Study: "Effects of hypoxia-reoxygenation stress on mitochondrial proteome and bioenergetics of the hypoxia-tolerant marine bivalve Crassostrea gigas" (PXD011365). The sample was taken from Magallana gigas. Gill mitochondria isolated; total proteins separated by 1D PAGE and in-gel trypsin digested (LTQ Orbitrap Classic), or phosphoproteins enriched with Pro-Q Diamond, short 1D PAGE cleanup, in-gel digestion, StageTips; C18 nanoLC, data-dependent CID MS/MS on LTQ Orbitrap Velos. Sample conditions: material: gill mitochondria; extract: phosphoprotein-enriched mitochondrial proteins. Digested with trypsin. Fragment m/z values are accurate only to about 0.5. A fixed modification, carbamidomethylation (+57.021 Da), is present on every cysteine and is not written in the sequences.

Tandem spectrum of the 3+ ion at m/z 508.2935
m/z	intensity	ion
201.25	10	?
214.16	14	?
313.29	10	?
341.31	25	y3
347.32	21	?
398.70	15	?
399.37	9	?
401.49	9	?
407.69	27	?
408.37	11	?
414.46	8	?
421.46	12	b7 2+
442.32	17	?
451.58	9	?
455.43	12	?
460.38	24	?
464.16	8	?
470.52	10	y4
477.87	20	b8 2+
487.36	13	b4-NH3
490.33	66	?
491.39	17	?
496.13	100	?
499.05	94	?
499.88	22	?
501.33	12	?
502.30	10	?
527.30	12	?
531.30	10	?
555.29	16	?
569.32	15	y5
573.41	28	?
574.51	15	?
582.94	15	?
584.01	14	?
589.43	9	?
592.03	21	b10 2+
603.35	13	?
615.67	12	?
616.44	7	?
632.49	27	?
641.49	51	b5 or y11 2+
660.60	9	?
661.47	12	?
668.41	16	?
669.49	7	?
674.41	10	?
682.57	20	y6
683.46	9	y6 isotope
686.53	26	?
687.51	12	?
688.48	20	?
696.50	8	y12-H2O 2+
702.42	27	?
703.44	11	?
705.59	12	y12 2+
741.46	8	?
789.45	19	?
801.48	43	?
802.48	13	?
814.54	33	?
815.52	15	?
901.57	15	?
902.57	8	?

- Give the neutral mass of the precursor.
  Neutral mass = 3 × (m/z − 1.00728) = 1521.859 Da.

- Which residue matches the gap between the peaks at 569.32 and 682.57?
  A difference of 113.25 is observed; it matches leucine or isoleucine (L/I), residue mass 113.08.

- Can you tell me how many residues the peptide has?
  Peptide length = 13 residues.

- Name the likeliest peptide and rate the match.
  LKDFHSLLVEPPK
Certainty: near certain